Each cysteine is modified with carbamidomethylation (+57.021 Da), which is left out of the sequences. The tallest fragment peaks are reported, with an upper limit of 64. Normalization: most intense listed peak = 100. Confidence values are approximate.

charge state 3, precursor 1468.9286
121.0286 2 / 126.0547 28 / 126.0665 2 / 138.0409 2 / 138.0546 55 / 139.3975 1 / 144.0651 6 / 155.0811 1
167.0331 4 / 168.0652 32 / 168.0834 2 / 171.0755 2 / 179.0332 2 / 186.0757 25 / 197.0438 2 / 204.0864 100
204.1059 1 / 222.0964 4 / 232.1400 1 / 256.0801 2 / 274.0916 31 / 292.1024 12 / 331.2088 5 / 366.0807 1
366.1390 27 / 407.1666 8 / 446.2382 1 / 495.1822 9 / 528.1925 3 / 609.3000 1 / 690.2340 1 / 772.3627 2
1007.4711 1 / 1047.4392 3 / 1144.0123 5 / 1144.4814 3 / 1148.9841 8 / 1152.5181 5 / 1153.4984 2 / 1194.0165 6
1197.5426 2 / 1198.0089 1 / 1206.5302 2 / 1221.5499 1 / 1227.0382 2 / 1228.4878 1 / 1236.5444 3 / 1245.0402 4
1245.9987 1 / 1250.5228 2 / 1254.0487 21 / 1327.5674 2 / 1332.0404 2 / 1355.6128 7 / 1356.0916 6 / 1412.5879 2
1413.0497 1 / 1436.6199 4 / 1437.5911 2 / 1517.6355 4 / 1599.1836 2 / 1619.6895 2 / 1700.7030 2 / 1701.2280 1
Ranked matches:
1) LPHDCFQNATNSFYYDVGR plus an N-glycan near 2101 Da; its composition is open (confidence 90%)
Measured neutral mass: 4403.764 Da
Marked peaks: 138.0546 (HexNAc fragment oxonium) | 144.0651 (HexNAc fragment oxonium) | 168.0652 (HexNAc-2H2O oxonium) | 186.0757 (HexNAc-H2O oxonium) | 204.0864 (HexNAc oxonium) | 232.1400 (y2) | 274.0916 (NeuAc-H2O oxonium) | 292.1024 (NeuAc oxonium) | 331.2088 (y3) | 366.1390 (HexHexNAc oxonium) | 446.2382 (y4) | 528.1925 (Hex2HexNAc oxonium) | 609.3000 (y5) | 772.3627 (y6) | 1047.4392 (y17++) | 1152.5181 (Y0++) | 1221.5499 (y10) | 1254.0487 (Y1++) | 1436.6199 (Y3++)

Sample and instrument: Sample: Homo sapiens. Recorded for this sample: material: intervertebral disc; clinical group: degenerative disc disease. enzyme=trypsin. Peptides were fragmented with HCD and the spectra were recorded on Q Exactive HF.